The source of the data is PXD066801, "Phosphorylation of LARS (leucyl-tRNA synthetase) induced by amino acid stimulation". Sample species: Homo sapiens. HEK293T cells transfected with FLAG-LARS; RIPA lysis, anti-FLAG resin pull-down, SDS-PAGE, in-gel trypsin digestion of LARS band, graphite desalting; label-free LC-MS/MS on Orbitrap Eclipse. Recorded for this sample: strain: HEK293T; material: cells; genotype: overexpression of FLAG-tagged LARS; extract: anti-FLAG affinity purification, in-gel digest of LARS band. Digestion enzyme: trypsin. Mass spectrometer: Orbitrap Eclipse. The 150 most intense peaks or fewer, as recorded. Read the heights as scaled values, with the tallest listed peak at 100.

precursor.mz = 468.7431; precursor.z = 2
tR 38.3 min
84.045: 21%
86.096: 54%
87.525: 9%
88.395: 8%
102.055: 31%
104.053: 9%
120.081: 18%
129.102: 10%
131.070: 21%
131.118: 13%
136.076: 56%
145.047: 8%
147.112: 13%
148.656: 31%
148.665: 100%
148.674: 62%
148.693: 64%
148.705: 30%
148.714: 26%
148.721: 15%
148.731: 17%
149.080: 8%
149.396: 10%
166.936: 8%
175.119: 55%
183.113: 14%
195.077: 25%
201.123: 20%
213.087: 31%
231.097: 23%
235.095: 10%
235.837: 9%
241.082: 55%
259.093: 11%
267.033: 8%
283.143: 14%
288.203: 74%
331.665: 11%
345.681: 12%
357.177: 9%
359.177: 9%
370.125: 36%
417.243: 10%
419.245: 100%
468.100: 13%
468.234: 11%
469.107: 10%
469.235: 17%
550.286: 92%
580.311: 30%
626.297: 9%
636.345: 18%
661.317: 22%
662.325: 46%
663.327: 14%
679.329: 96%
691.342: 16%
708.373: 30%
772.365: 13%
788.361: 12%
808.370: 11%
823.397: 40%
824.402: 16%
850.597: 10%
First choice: LDQYEIR - 98%
PTMs: none
Share of listed intensity explained: 28%
Backbone bonds with an ion: 6 of 6
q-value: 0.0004
Explained peaks:
imm E-H2O	84.05
imm L/I	86.10
imm E	102.06
imm Y	136.08
y(1)	175.12
a(2)	201.12
y(2)	288.20
y(5)-H2O²⁺	345.68
b(3)	357.18
y(3)	417.24
y(4)	580.31
y(5)-NH3	691.34
y(5)	708.37
y(6)	823.40
y(6) isotope	824.40
Likely also present: EEEMMIR (2+), giving b(2) 259.09, y(3) 419.25, y(4) 550.29, y(5) 679.33, y(6) 808.37